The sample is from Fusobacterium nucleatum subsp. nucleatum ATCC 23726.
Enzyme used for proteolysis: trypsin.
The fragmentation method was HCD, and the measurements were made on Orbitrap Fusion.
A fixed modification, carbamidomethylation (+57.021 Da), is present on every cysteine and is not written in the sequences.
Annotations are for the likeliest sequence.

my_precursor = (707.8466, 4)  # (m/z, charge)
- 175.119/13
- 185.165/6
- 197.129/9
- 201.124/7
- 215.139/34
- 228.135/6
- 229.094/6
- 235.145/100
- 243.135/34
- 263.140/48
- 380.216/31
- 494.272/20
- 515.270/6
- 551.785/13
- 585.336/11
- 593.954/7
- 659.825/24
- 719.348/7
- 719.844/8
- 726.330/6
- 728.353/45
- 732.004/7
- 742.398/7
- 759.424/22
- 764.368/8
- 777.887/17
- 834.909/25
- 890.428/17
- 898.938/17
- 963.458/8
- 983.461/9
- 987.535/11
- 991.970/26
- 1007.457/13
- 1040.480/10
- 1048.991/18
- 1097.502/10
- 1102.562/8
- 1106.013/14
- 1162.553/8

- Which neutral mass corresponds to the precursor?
  Computed: 2827.357 Da. Method: (m/z − 1.00728) × 4.

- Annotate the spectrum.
  y1 +R (175.119), y6 (759.424), y6 2+ (380.216), y8 +ID (987.535), y8 2+ (494.272), y9 +D (1102.562), y9 2+ (551.785), y11 2+ +TD (659.825), y12 2+ +H (728.353), y13 2+ +V (777.887), y14 2+ +N (834.909), y15 2+ +Q (898.938), y16 2+ +E (963.458), y17 2+ +G (991.970), y18 2+ +N (1048.991), y19 2+ +N (1106.013), y20 2+ +L (1162.553), b2 +YV (263.140), y4-NH3 (515.270), y6-NH3 (742.398), y12-H2O 2+ (719.348), y12-NH3 2+ (719.844), y15-NH3 2+ (890.428), y17-NH3 2+ (983.461), y18-NH3 2+ (1040.480), y19-NH3 2+ (1097.502), a2 (235.145), int. LS (201.124), int. IE-CO (215.139), int. LN (228.135), int. NN (229.094), int. IE (243.135)

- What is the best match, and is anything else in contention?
  YVIELNNGEQNVHTDDIDNLSNRR
ID confidence: 0.99

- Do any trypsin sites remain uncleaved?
  1 in total, after R23.

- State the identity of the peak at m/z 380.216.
  It is y6 2+ at m/z 380.216: the last 6 residues (NLSNRR), charge 2+.

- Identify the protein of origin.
  DNA-directed RNA polymerase subunit beta (rpoB, Q8RHI6), residues 387 to 410.

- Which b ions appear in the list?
  b2.